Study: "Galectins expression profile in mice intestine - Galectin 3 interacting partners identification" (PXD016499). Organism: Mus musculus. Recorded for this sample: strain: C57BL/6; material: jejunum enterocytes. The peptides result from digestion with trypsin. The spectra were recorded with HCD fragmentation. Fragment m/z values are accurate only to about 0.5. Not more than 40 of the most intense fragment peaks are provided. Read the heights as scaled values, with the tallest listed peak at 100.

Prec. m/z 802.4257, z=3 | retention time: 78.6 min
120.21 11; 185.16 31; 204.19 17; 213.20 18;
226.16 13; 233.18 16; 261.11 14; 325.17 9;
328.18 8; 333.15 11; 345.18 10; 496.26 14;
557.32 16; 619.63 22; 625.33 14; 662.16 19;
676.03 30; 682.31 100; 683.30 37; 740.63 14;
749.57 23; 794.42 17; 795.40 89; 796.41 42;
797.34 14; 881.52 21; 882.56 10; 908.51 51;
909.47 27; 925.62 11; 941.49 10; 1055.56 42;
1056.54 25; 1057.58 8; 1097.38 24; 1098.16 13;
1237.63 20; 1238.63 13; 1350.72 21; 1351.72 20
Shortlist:
  LVDQTPKVPSDGLFLIGEYEGK (confidence 99%)
PTMs: none | Monoisotopic mass: 2404.2526 Da | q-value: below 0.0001 | Species: Mus musculus | Measured neutral mass: 2404.255 Da | Order taken from the database: L1-V2, Q4-T5, P6-V8, P9-G12, G21-K22
Identified fragments:
immonium F: 120.21
a2+: 185.16
y2+: 204.19
b2+: 213.20
b3+: 328.18
y3+: 333.15
y4+: 496.26
b5+: 557.32
b12++: 619.63
y5+: 625.33
b13++: 676.03
y6+: 682.31
y6+ isotope: 683.30
b14-H2O++: 740.63
b14++: 749.57
y7+: 795.40
y7+ isotope: 796.41
b8+: 881.52
b8+ isotope: 882.56
y8+: 908.51
y8+ isotope: 909.47
y9+: 1055.56
y9+ isotope: 1056.54
y20++: 1097.38
b12+: 1237.63
b12+ isotope: 1238.63
b13+: 1350.72
b13+ isotope: 1351.72